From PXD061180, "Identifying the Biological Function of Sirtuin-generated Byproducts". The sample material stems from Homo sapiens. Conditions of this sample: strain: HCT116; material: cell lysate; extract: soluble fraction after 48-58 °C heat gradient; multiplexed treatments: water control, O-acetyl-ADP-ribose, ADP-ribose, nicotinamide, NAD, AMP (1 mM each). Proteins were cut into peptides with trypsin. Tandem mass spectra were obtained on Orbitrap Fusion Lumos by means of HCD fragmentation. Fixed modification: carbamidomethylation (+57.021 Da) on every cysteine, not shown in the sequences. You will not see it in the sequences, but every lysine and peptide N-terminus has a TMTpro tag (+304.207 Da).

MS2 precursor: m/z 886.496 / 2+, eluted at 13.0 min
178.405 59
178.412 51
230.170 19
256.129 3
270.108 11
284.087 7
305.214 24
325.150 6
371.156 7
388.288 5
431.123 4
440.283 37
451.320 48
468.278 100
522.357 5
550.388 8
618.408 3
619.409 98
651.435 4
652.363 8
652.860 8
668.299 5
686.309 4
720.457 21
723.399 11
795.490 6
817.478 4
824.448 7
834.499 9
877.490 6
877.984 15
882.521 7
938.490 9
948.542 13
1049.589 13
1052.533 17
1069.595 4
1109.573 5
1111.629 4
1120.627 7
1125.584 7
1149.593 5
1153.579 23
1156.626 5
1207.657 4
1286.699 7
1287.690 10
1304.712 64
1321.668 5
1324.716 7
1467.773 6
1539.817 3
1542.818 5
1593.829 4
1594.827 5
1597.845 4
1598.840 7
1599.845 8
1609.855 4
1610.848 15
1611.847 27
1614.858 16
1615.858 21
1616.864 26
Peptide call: YPSATNNTPAK
Chance of being right: 99%
Modifications: only the fixed ones
Elemental formula: C66[13C]14H128N16[15N]4O24
Calculated monoisotopic mass: 1770.9761 Da
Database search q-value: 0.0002
Residues the ladder does not order: none
Peak identities: 256.129 -> PSA internal; 305.214 -> cleaved tag; 440.283 -> a1; 451.320 -> y1; 468.278 -> b1; 522.357 -> y2; 619.409 -> y3; 652.363 -> b3; 652.860 -> y10++; 720.457 -> y4; 723.399 -> b4; 817.478 -> y5-NH3; 824.448 -> b5; 834.499 -> y5; 877.490 -> prec-H2O++; 877.984 -> prec-NH3++; 938.490 -> b6; 948.542 -> y6; 1049.589 -> y7; 1052.533 -> b7; 1120.627 -> y8; 1125.584 -> a8; 1153.579 -> b8; 1207.657 -> y9; 1286.699 -> y10-H2O; 1287.690 -> y10-NH3; 1304.712 -> y10; 1321.668 -> b10